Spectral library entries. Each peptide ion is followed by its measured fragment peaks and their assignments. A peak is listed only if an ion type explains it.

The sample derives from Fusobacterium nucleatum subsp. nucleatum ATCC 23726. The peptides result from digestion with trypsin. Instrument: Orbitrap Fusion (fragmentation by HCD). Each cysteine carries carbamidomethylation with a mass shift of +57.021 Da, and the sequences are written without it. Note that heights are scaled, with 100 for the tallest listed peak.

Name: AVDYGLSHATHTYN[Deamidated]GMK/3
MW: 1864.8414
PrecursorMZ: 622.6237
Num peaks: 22
171.113 100 b2
258.145 23 a3
278.154 26 y2
286.140 66 b3
335.175 97 y3
336.119 90 int(DYG)
450.203 96 y4
580.762 20 y10²⁺
581.263 22 y10²⁺+i
613.265 32 y5
615.272 20 y11-H2O²⁺
624.279 35 y11²⁺
709.331 39 y13²⁺
714.315 47 y6
790.864 31 y14²⁺
848.383 37 y15²⁺
851.372 19 y7
952.420 36 y8
1005.447 21 y9-H2O
1023.457 60 y9
1160.512 21 y10
1247.552 23 y11
Estimated probability: 0.99

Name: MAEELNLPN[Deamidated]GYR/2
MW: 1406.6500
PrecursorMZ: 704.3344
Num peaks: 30
136.076 27 imm. Y
173.092 10 int(AE-CO)
175.090 38 a2
175.119 24 y1
200.140 6 int(LN-CO)
201.087 18 int(AE)
203.085 37 b2
215.139 15 int(EL-CO)
228.135 12 int(LN)
231.098 7 int(EE-CO)
241.082 11 int(EE-H2O)
243.134 8 int(EL)
259.093 23 int(EE)
270.109 11 int(PN[Deamidated]G)
330.130 16 int(AEE)
332.128 26 b3
372.177 8 int(EEL)
395.204 90 y3
433.174 13 a4
461.171 12 b4
510.232 6 y4
590.258 17 y5-NH3
607.285 100 y5
720.369 33 y6
817.385 9 y7-NH3
834.412 67 y7
947.496 50 y8
1076.539 26 y9
1205.580 18 y10
1276.618 9 y11
Estimated probability: 0.98

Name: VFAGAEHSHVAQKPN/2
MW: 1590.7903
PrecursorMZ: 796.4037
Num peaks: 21
200.103 8 int(AGA)
213.087 12 y2-NH3
219.150 30 a2
230.114 100 y2
247.145 19 b2
299.172 5 int(VAQ)
328.199 5 int(AQK)
341.182 5 y3-NH3
358.209 15 y3
557.306 6 y5
684.349 5 a7
712.345 8 b7
799.375 10 b8
908.438 9 a9
918.425 11 b9-H2O
936.434 20 b9
1035.502 16 b10
1106.539 12 b11
1234.598 12 b12
1345.668 5 y13
1362.692 9 b13
Estimated probability: 0.99

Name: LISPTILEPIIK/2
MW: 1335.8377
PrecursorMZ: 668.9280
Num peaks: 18
129.102 21 y1-H2O
130.086 12 y1-NH3
147.113 21 y1
199.181 100 a2
227.176 44 b2
260.198 18 y2
268.130 9 int(SPT-H2O)
286.141 7 int(SPT)
324.229 7 int(PII)
470.335 50 y4
554.322 6 int(PTILE)
581.368 7 y5-H2O
599.378 9 y5
712.462 25 y6
825.546 14 y7
926.593 16 y8
1023.646 8 y9
1110.677 10 y10
Estimated probability: 0.99